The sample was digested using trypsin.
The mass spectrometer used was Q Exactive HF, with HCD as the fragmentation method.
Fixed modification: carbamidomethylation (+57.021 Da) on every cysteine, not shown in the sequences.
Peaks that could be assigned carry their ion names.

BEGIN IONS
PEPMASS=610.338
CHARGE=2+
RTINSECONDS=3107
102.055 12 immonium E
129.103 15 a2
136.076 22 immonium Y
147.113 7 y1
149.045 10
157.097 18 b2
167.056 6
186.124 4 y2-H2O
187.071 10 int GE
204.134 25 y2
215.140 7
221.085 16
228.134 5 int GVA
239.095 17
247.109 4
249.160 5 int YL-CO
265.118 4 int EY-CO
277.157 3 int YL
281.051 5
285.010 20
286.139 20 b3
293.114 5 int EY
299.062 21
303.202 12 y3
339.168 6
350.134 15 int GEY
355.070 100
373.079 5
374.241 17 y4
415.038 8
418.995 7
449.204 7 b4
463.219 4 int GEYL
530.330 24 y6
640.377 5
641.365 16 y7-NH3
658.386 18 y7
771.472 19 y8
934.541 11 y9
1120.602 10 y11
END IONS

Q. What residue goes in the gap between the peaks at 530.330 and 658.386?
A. The gap is 128.056, which matches glutamine (Q), residue mass 128.059.

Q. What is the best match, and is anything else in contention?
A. VGEYLQGVAVGK
Match probability: 99%

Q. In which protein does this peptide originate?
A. K/Mg/Cd/Cu/Zn/Na/Ca/Na/H-transporting P-type ATPase (CD630_03130, Q18D50), residues 274 to 285.

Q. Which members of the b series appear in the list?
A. b2, b3 and b4.

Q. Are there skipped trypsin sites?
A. There are none.